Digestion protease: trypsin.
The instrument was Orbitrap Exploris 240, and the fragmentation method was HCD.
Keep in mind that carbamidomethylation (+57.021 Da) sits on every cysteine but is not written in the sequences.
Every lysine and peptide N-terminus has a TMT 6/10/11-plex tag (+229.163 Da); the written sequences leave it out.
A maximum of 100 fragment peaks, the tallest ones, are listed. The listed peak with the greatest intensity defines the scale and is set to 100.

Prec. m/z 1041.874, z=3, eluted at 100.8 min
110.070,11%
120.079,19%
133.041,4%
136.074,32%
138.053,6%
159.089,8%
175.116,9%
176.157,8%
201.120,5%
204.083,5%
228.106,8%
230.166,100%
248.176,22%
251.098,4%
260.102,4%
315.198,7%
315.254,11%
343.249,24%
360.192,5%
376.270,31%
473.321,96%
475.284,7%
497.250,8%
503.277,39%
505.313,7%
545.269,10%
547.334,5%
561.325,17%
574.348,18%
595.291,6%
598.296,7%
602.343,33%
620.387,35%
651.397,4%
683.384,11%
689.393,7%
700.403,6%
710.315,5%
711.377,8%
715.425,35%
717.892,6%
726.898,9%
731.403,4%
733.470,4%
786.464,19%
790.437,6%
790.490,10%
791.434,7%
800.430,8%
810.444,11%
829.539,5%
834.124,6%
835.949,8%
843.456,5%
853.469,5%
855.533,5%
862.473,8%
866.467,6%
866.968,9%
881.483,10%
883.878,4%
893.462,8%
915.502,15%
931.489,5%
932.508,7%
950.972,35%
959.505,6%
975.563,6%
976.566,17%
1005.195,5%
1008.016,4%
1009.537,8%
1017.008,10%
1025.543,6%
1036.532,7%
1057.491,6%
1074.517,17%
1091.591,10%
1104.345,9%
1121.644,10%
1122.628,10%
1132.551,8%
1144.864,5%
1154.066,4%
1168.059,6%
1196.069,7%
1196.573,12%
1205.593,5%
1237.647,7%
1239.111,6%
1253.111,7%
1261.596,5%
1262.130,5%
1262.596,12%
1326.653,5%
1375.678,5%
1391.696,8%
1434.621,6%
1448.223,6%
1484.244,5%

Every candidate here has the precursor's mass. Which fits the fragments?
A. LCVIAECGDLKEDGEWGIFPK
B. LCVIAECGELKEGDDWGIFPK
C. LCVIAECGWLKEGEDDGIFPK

Option B, LCVIAECGELKEGDDWGIFPK. Matched b and y fragment ions: 14 for A, 19 for B and 14 for C.

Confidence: 99%
Annotated peaks: 376.270 (y1); 473.321 (y2); 620.387 (y3); 733.470 (y4); 790.490 (y5); 976.566 (y6); 1091.591 (y7); 343.249 (b1); 503.277 (b2); 602.343 (b3); 715.425 (b4); 786.464 (b5); 915.502 (b6); 1132.551 (b8); 1261.596 (b9); 866.467 (b11(2+)); 959.505 (b13(2+)); 1017.008 (b14(2+)); 1074.517 (b15(2+)); 1196.069 (b17(2+)); 1196.573 (y17-NH3(2+)); 1253.111 (y18-NH3(2+)); 315.254 (a1); 475.284 (a2); 574.348 (a3); 260.102 (int. CV); 120.079 (imm. F); 133.041 (imm. C(cam)); 159.089 (imm. W); 230.166 (tag ion); 866.968 (b11(2+) 13C)